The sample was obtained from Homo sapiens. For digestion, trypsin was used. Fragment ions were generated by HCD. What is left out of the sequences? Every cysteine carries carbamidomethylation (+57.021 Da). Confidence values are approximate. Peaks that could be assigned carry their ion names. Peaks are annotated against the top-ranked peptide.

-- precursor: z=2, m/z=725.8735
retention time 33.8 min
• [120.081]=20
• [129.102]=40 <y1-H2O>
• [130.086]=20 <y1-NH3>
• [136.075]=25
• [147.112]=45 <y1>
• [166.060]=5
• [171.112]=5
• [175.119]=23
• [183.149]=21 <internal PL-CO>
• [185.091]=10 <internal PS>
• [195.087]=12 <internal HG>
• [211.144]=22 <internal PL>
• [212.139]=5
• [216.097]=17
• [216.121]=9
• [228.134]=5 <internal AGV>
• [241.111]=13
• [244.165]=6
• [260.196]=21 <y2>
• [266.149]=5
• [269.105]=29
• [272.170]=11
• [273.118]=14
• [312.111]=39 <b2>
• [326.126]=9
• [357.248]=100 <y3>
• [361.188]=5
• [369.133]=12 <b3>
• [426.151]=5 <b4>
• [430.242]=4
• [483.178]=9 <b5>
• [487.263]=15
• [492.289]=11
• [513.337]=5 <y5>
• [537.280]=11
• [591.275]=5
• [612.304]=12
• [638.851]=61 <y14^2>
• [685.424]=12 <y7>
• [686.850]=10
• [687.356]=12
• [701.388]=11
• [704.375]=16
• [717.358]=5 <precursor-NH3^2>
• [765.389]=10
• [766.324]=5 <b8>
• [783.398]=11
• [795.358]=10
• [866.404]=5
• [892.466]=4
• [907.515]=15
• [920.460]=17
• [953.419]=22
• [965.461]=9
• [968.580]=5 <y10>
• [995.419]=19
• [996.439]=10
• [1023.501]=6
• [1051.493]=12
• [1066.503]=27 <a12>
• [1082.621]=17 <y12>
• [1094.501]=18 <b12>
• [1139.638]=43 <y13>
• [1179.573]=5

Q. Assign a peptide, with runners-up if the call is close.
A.
- (+43.01)-MHGGGPSVTAGVPLK	99%